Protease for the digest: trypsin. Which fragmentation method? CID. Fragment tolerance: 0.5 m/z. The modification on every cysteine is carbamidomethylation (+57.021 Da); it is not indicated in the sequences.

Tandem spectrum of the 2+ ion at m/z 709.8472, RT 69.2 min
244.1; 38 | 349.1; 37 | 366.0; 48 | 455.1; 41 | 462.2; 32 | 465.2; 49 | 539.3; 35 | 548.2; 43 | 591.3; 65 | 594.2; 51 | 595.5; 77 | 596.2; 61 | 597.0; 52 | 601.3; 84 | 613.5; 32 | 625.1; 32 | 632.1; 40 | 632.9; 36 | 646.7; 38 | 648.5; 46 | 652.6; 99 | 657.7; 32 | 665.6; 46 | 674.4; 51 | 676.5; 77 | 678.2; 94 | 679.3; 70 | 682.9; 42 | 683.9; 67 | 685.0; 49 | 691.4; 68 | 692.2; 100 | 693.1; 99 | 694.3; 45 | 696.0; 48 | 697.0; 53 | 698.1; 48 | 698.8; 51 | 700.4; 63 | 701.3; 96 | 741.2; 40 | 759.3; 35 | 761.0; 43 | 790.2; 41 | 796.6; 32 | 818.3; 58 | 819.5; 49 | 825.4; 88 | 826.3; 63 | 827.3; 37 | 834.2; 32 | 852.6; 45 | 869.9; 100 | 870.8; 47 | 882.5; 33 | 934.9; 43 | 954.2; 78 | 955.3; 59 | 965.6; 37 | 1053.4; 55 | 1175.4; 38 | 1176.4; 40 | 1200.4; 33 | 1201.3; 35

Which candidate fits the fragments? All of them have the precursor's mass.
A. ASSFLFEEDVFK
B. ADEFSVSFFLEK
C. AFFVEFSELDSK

C, AFFVEFSELDSK. How many b and y ions match? 1 for A, 3 for B and 13 for C.

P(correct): 99%
Fragment annotation: y6 (678.2); y7 (825.4); y5 (591.3); y9 (1053.4); y11^2 (674.4); b5 (594.2); b4 (465.2); b3 (366.0); b6 (741.2); y3 (349.1); y10 (1200.4); y4 (462.2)